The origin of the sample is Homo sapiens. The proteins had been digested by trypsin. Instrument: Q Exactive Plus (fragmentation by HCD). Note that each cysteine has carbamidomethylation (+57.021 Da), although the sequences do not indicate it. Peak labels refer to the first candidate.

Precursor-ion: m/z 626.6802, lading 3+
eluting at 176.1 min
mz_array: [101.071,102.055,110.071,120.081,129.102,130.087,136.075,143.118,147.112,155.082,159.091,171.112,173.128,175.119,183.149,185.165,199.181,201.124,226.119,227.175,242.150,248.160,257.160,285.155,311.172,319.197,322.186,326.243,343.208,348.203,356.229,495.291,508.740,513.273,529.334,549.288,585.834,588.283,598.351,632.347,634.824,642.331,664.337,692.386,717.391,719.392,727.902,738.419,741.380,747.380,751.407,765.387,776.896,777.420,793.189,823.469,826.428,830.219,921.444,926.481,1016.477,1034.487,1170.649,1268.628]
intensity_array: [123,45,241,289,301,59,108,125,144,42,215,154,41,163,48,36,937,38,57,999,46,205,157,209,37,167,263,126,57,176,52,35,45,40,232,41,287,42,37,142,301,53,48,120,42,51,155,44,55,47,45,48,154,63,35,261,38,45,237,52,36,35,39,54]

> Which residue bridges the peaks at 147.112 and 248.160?
The peaks are 101.048 apart, matching threonine (T) with residue mass 101.048.

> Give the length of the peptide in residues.
Residues: 18.

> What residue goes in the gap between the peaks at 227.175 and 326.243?
They sit 99.068 apart, and that matches valine (V) (residue mass 99.068).

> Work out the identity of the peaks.
147.112 is y1 +K | 248.160 is y2 +T | 319.197 is y3 +A | 529.334 is y5 +PL | 921.444 is y8 +PQS[Phospho] | 1268.628 is y11 +PLH | 634.824 is y11²⁺ | 741.380 is y14²⁺ +GGV | 776.896 is y15²⁺ +A | 826.428 is y16²⁺ +V | 227.175 is b2 +LL | 326.243 is b3 +V | 129.102 is y1-H2O | 130.087 is y1-NH3 | 598.351 is y6-H3PO4 | 823.469 is y8-H3PO4 | 585.834 is y11-H3PO4²⁺ | 692.386 is y14-H3PO4²⁺ | 727.902 is y15-H3PO4²⁺ | 199.181 is a2 | 143.118 is VA-CO internal | 171.112 is VA internal | 226.119 is PQ internal | 285.155 is VAGG internal | 311.172 is GGVP internal | 348.203 is PLH internal | 101.071 is imm(Q) | 110.071 is imm(H)

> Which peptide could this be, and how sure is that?
LLVAGGVPLHPQS[Phospho]PLATK (prob. 0.99)

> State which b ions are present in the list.
b2 and b3.

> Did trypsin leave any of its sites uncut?
No.

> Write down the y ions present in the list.
y1, y2, y3, y5, y8, y11, y14, y15 and y16.

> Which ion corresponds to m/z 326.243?
The signal at m/z 326.243 corresponds to b3, namely the first 3 residues (LLV), charge 1+.